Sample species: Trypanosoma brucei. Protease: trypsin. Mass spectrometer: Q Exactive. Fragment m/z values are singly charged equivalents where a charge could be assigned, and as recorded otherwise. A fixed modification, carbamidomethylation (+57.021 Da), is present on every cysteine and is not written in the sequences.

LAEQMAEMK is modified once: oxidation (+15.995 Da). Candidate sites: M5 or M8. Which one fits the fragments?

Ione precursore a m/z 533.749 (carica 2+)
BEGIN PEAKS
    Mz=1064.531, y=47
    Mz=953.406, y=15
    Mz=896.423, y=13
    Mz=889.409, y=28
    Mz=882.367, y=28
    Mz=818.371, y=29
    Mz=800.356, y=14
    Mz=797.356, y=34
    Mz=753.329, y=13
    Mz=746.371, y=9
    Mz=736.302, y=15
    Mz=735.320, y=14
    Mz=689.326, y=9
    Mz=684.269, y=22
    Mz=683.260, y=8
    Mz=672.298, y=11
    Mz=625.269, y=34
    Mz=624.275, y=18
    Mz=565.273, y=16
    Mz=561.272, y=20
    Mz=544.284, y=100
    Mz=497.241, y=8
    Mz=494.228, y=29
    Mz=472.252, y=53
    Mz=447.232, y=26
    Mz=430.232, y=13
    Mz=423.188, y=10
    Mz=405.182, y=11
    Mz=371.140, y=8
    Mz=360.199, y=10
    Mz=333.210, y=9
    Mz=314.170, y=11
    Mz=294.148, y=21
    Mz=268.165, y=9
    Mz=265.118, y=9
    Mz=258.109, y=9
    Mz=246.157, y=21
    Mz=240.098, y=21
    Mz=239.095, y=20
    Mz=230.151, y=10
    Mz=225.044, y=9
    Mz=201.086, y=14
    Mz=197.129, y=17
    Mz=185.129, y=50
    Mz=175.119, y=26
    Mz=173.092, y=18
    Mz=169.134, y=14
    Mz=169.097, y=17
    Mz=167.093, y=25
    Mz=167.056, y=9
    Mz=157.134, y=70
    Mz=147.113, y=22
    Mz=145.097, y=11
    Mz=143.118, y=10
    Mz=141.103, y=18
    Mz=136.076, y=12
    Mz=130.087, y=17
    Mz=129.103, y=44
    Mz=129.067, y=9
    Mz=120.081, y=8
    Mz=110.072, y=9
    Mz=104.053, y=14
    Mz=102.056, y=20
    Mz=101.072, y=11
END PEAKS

There is a fit between y2 at 294.148, y3 at 423.188 and y4 at 494.228 and M8, and none between y2 at 294.148, y3 at 423.188 and y4 at 494.228 and M5. The modification is on M8: LAEQMAEM(ox)K.

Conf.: confident, 99%
Interpreted peaks: 157.134 a2; 185.129 b2; 129.103 y1-H2O; 625.269 y5; 494.228 y4; 818.371 y7-CH4SO; 882.367 y7; 889.409 y8-CH4SO; 147.113 y1; 294.148 y2; 102.056 immonium E; 561.272 y5-CH4SO; 130.087 y1-NH3; 953.406 y8; 736.302 y6-NH3; 104.053 immonium M; 735.320 y6-H2O; 753.329 y6; 430.232 y4-CH4SO; 101.072 immonium Q; 405.182 y3-H2O; 314.170 b3; 230.151 y2-CH4SO; 423.188 y3; 689.326 y6-CH4SO